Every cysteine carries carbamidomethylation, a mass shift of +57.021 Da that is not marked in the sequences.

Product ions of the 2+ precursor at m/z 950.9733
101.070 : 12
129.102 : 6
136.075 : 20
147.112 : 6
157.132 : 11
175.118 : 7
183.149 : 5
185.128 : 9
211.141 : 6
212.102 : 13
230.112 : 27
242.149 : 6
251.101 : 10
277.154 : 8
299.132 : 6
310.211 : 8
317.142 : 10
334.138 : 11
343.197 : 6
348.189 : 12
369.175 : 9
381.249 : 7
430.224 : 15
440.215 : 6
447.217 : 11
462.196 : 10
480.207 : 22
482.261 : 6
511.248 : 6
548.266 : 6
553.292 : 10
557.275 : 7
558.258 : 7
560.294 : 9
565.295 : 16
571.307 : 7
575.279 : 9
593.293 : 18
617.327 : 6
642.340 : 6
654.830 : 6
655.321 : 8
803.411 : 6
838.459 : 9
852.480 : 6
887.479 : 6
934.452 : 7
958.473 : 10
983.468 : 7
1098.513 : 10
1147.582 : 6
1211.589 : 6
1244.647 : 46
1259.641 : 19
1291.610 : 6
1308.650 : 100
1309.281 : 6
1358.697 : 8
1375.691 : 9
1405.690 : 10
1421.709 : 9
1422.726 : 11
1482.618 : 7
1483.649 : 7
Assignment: YSTQLPLDYM[Oxidation]ILDNAK
Match confidence: 0.50
Other possibilities: YSTQLPLDYM[Oxidation]LLDNAK - 0.50
Measured neutral mass: 1899.932 Da
Identified fragments, taking the likeliest candidate:
- y(1)+, 147.11
- y(4)+, 447.22
- y(5)+, 560.29
- y(8)+, 983.47
- y(9)+, 1098.51
- y(10)+, 1211.59
- y(11)+, 1308.65
- y(11)++, 654.83
- y(12)+, 1421.71
- b(2)+, 251.10
- b(4)+, 480.21
- b(5)+, 593.29
- y(1)-H2O+, 129.10
- y(7)-NH3+, 803.41
- y(11)-CH4SO+, 1244.65
- y(11)-NH3+, 1291.61
- b(3)-H2O+, 334.14
- b(4)-H2O+, 462.20
- b(5)-H2O+, 575.28
- a(5)+, 565.30
- internal-STQ-H2O, 299.13
- internal-STQ, 317.14
- internal-TQL, 343.20
- imm Q, 101.07
- imm Y, 136.08

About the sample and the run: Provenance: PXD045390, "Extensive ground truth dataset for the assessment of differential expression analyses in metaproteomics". Peptides were produced with trypsin as the protease. Instrument = Orbitrap Exploris 480; fragmentation = HCD.